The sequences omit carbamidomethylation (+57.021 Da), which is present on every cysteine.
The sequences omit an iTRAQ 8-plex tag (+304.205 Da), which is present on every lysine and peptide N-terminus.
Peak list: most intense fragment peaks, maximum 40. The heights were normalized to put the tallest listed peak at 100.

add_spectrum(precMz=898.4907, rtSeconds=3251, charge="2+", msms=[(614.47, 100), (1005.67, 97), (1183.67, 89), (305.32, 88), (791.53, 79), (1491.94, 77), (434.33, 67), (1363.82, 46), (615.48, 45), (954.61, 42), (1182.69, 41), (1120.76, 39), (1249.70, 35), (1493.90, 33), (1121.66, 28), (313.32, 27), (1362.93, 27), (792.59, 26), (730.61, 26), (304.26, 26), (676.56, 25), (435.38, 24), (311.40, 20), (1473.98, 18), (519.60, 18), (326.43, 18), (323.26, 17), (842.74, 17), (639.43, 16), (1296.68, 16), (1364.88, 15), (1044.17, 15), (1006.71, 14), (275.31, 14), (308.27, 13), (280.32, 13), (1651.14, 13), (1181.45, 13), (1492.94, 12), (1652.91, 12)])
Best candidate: ELEDYIDNLLVR
Confidence: 0.99
Also possible: none found
Mods: only the fixed ones
Explained intensity: 53%
Bonds covered: 7 of 11
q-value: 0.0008
Measured neutral mass: 1794.967 Da
Residues whose order the peaks leave open: I6-D7, L9-R12
Annotated peaks:
ion	m/z
b1	434.33
b1 M+1	435.38
y5	614.47
y5 M+1	615.48
b3	676.56
b4	791.53
b4 M+1	792.59
y7	842.74
b5	954.61
y8	1005.67
y8 M+1	1006.71
y9	1120.76
y9 M+1	1121.66
b7	1182.69
y10	1249.70
b8	1296.68
y11	1362.93

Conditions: Taxonomy: Rattus rattus. Sample conditions: material: INS-1E insulinoma cells; strain: INS-1E. Proteins were digested with trypsin. The peptide ions were fragmented by CID; the mass spectrometer was LTQ Orbitrap Velos. The fragment scans are low resolution (about ±0.5 m/z).